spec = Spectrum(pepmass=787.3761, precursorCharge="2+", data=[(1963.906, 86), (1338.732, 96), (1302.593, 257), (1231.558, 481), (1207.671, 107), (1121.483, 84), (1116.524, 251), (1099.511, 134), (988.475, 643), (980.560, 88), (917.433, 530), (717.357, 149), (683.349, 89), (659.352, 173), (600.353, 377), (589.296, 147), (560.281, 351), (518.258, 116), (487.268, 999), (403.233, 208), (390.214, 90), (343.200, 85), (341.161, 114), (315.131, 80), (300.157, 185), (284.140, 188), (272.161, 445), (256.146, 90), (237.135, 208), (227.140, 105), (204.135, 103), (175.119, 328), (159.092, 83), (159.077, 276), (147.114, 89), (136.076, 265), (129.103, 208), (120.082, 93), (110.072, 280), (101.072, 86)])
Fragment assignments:
175.119 → y1
403.233 → y3
518.258 → y4
589.296 → y5
717.357 → y6
917.433 → y8
988.475 → y9
1116.524 → y10
1231.558 → y11
1302.593 → y12
159.077 → b2
272.161 → b3
343.200 → b4
1099.511 → y10-NH3
300.157 → int LAD
315.131 → int ADQ
101.072 → imm Q
Suggested sequence: SALADQAEAQADLDR
Estimated probability: 99%
Calculated monoisotopic mass: 1572.7380 Da | Explained intensity: 50% | Taxon: Trypanosoma brucei | Neutral mass: 1572.738 Da | Residues whose order the peaks leave open: S1-A2, E8-A9, L13-D14

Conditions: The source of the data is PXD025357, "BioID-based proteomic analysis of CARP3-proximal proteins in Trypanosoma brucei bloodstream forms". The sample material stems from Trypanosoma brucei. Recorded for this sample: material: cells; time: bloodstream form. Proteins were proteolysed with trypsin. The instrument in this experiment was Q Exactive. Peaks come from MaxQuant's processed lists, in which most multiply charged fragments are given as 1+.